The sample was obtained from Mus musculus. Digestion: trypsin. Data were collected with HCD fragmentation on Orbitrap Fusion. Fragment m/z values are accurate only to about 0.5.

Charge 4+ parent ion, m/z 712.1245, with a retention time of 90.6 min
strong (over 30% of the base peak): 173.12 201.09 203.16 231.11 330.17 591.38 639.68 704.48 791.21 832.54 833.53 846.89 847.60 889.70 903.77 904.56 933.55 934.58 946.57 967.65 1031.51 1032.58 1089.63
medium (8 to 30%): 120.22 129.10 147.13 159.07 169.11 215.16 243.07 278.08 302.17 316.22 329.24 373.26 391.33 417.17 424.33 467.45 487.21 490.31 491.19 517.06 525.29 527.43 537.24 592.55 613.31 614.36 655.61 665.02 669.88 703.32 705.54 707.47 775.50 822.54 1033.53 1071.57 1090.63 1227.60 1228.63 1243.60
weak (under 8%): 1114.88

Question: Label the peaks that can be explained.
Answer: 147.13 is y1; 278.08 is y2; 391.33 is y3; 490.31 is y4; 591.38 is y5; 704.48 is y6; 775.50 is y7; 832.54 is y8; 933.55 is y9; 467.45 is y9^2+; 517.06 is y10^2+; 1089.63 is y11; 231.11 is b2; 330.17 is b3; 1031.51 is b10; 1227.60 is b12; 665.02 is b13^2+; 822.54 is b16^2+; 1071.57 is b22^2+; 129.10 is y1-H2O; 203.16 is a2; 302.17 is a3; 373.26 is y3-H2O or a4; 592.55 is y5 isotope; 833.53 is y8 isotope; 934.58 is y9 isotope; 1090.63 is y11 isotope; 1228.63 is b12 isotope

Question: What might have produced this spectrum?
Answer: MVVASDKDGQPVTAEDLGVTGALTVLMK (confidence 99%)

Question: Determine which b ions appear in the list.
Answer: b2, b3, b10, b12, b13, b16 and b22.

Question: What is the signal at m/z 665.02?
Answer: That's b13^2+ at m/z 665.02, in other words the first 13 residues (MVVASDKDGQPVT), charge 2+.

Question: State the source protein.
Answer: Monofunctional C1-tetrahydrofolate synthase, mitochondrial (Mthfd1l, Q3V3R1), residues 631 to 658.